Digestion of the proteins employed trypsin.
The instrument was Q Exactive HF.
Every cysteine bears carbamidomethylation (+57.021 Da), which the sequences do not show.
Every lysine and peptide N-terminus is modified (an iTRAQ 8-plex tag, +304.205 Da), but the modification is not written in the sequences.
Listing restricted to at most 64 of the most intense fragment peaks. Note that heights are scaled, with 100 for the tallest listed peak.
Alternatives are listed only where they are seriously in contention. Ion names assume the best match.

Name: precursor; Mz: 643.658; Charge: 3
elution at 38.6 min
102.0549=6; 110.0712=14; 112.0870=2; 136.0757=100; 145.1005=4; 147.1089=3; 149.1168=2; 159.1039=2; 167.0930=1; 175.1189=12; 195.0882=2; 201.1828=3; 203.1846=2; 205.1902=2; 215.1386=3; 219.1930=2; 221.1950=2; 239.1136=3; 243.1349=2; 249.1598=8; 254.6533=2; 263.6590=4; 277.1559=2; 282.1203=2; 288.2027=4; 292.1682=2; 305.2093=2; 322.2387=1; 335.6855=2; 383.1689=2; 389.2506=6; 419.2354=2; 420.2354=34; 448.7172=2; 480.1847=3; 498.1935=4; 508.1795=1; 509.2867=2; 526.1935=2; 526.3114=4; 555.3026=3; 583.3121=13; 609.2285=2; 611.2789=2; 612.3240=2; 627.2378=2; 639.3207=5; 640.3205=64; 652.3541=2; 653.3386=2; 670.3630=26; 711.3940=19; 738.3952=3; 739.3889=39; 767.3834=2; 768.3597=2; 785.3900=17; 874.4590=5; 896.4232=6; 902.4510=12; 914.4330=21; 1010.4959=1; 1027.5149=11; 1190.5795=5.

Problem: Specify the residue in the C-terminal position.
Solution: Residue: arginine (R).

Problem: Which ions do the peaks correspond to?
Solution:
136.0757  immonium Y
640.3205  b3
739.3889  b4
420.2354  b1
670.3630  y6
914.4330  y8
711.3940  a4
785.3900  y7
110.0712  immonium H
175.1189  y1
902.4510  b5
1027.5149  y9
249.1598  int. YL-CO
896.4232  y8-H2O
389.2506  y3
102.0549  immonium E
1190.5795  y10
874.4590  a5
288.2027  y2
263.6590  y4²⁺
526.3114  y4
555.3026  a2
215.1386  int. TL
239.1136  int. HT
612.3240  a3
195.0882  int. GH
335.6855  y6²⁺
652.3541  y6-H2O
448.7172  y8-H2O²⁺
243.1349  int. LE
282.1203  int. SGH
254.6533  y4-H2O²⁺
768.3597  y7-NH3
653.3386  y6-NH3
383.1689  int. SGHT
277.1559  int. YL
767.3834  y7-H2O
292.1682  y5²⁺
509.2867  y4-NH3
112.0870  immonium R-NH3
1010.4959  y9-NH3
167.0930  int. GH-CO

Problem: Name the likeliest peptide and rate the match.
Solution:
1. DYGVYLEDSGHTLR 99%

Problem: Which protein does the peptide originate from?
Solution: thioredoxin-dependent peroxiredoxin (PRDX4, A0A452FPK6), residues 191 to 204 (other genes whose proteins hold it: 1).